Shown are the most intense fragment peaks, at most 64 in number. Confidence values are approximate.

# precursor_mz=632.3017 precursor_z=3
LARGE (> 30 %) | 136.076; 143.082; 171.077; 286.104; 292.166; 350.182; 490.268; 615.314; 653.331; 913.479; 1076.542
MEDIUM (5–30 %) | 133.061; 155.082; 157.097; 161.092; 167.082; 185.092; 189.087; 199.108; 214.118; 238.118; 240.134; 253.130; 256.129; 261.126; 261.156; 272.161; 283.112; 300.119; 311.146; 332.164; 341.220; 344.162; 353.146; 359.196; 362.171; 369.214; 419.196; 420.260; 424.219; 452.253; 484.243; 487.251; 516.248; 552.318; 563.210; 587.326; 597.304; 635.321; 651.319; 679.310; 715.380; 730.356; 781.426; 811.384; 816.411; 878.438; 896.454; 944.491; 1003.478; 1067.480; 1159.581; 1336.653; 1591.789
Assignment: STDPSALM(ox)YPTYKYKN, near certain
Precursor error: +0.7 ppm
Bonds covered: 10 of 15
Fragment ions: 133.061 is y1, 136.076 is Imm-Y, 161.092 is a2, 171.077 is b2-H2O, 189.087 is b2, 238.118 is PSA-H2O internal, 256.129 is PSA internal, 261.156 is y2, 272.161 is SAL internal, 286.104 is b3-H2O, 300.119 is DPS internal, 332.164 is ALM(ox) internal, 344.162 is YPT-H2O internal, 362.171 is YPT internal, 369.214 is PSAL internal, 419.196 is SALM(ox) internal, 420.260 is KYK internal, 424.219 is y3, 490.268 is PTYK internal, 516.248 is PSALM(ox) internal, 552.318 is y4, 653.331 is PTYKY internal, 679.310 is PSALM(ox)Y internal, 715.380 is y5, 781.426 is PTYKYK internal, 896.454 is y7-NH3, 913.479 is y7, 1076.542 is y8, 1159.581 is y9-CH4SO, 1336.653 is y10, 1591.789 is y13

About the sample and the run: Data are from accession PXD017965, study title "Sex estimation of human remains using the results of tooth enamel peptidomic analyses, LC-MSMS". Sample: Homo sapiens. Experimental condition: material: tooth enamel (archaeological remains). Undigested sample; no protease applied. Spectrometer: Q Exactive.